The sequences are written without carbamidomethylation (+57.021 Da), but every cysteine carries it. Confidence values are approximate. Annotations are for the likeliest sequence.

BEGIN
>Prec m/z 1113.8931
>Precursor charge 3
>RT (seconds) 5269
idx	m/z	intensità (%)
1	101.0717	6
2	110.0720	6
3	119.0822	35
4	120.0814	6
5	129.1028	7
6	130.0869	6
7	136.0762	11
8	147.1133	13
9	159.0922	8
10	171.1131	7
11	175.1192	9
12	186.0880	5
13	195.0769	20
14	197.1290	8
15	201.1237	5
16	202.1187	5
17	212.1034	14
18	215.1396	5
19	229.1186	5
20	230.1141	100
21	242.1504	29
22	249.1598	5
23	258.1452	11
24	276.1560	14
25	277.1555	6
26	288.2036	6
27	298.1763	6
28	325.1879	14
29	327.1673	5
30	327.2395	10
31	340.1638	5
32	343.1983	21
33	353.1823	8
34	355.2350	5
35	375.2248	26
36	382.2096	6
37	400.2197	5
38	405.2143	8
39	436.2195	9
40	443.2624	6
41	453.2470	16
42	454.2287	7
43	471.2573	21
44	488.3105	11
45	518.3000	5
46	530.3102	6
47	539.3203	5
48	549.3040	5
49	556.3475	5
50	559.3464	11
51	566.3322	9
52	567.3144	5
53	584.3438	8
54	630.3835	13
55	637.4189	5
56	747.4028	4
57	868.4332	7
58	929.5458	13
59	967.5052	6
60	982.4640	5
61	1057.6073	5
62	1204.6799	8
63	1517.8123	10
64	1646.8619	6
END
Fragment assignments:
147.1133	y1
276.1560	y2
375.2248	y3
488.3105	y4
559.3464	y5
630.3835	y6
929.5458	y8
1057.6073	y9
1204.6799	y10
1517.8123	y13
1646.8619	y14
230.1141	b2
343.1983	b3
400.2197	b4
471.2573	b5
584.3438	b6
747.4028	b7
129.1028	y1-H2O
130.0869	y1-NH3
258.1452	y2-H2O
212.1034	b2-H2O
325.1879	b3-H2O
382.2096	b4-H2O
453.2470	b5-H2O
454.2287	b5-NH3
566.3322	b6-H2O
567.3144	b6-NH3
202.1187	a2
443.2624	a5
556.3475	a6
171.1131	int LG
186.0880	int GQ
197.1290	int LT-H2O
201.1237	int ID-CO
215.1396	int LT
229.1186	int ID
242.1504	int QL
249.1598	int IY-CO
277.1555	int IY
355.2350	int LGAI
405.2143	int GAIY
101.0717	immonium Q
120.0814	immonium F
136.0762	immonium Y
159.0922	immonium W
Likeliest peptide: TQLGAIYIDASCLTWEGQQFQGK(gg)AAIVEK
Confidence: 99%
Also possible: none
Modifications: a diglycine remnant of ubiquitin on K23 | Elemental formula: C148H231N39O47S | Calculated mass: 3338.6605 Da | Intensity explained: 76% | Cleavages seen: 17 of 28 | Species: Homo sapiens | Measured neutral mass: 3338.657 Da | Stretches of unproven order: T1-Q2, I8-W15, G17-Q19, G22-K23

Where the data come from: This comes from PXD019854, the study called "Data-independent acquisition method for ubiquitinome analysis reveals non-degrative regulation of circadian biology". organism=Homo sapiens. The study develops a data-independent acquisition workflow for antibody-enriched diGly (ubiquitin remnant) peptides and applies it to TNF signaling and the circadian ubiquitinome in human cell lines. The sample: strain: U2OS; material: cells; treatment: MG132 (proteasome inhibitor); dose: 10 µM; time: 4 h; medium: DMEM with 10% fetal bovine serum; extract: diGly (K-ε-GG) antibody enrichment; fraction: pool P2. Cleavage enzyme: trypsin. The mass spectrometer used was Q Exactive, with HCD as the fragmentation method.